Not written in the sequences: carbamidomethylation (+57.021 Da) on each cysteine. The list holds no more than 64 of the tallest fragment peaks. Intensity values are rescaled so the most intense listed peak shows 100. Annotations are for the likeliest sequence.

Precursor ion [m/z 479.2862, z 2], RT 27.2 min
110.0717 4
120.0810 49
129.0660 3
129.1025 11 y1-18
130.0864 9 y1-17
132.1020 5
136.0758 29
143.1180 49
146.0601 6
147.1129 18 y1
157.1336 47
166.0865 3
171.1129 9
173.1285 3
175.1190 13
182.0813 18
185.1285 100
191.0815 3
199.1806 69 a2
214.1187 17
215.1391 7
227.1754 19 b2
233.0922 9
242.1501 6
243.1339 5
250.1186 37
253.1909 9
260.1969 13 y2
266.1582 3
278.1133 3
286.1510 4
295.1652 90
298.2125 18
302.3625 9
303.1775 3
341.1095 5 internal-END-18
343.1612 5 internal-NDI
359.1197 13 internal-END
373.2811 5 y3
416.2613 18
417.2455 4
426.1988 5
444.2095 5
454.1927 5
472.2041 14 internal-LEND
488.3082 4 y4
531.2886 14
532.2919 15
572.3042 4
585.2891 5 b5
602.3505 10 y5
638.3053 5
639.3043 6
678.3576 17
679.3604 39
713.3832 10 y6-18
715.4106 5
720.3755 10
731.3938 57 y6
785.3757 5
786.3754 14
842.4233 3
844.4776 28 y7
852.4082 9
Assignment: LLENDIIK
Probability: 0.99
Modifications: none | Chemical formula: C43H76N10O14 | Calculated mass: 956.5542 Da | Error: +3.8 ppm | Matched intensity: 28% | Observed mass: 956.558 Da

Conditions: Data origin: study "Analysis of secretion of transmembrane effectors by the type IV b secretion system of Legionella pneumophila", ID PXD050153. Sample: Legionella pneumophila. Enzyme used for proteolysis: trypsin. Instrument: Q Exactive, HCD.